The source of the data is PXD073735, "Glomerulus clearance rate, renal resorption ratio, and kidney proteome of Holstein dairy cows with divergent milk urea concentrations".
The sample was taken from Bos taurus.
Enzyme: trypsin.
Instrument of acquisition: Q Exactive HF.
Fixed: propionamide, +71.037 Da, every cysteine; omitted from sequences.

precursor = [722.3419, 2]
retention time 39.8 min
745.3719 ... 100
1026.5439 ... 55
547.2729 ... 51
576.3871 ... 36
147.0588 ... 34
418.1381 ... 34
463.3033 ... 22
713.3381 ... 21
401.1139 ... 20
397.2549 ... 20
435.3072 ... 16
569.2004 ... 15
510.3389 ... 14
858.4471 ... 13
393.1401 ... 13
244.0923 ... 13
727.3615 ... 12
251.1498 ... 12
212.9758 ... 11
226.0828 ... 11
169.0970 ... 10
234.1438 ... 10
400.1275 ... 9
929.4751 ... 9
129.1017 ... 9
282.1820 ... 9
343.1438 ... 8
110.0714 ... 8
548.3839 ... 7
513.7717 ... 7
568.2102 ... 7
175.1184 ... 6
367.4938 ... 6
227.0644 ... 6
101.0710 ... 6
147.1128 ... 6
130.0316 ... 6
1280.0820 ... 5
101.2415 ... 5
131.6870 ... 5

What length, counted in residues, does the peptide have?
Residues: 13.

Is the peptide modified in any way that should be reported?
None to report.

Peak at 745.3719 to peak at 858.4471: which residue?
Observed 113.0752, residue mass 113.0841, matched to leucine or isoleucine (L/I).

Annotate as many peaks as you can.
y1 +K 147.1128
y2 +S 234.1438
y5 +PSE 547.2729
y7 +PT 745.3719
y8 +L 858.4471
y10 +PA 1026.5439
y10++ 513.7717
b2 +QD 244.0923
b3 +C 418.1381
y1-H2O 129.1017
y7-H2O 727.3615
b2-H2O 226.0828
b2-NH3 227.0644
b3-H2O 400.1275
b3-NH3 401.1139
b5-H2O 568.2102
b5-NH3 569.2004
a1 101.0710
precursor-H2O++ 713.3381
int(PA) 169.0970
int(PAL) 282.1820
int(CPA) 343.1438

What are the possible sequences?
QDCPALPTPSESK
Confidence in the match: 0.99

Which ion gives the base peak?
Assignment for m/z 745.3719: y7, i.e. the last 7 residues (PTPSESK), charge 1+.

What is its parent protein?
Solute carrier family 13 member 2 (SLC13A2, A0AAA9TIC9), residues 195 to 207.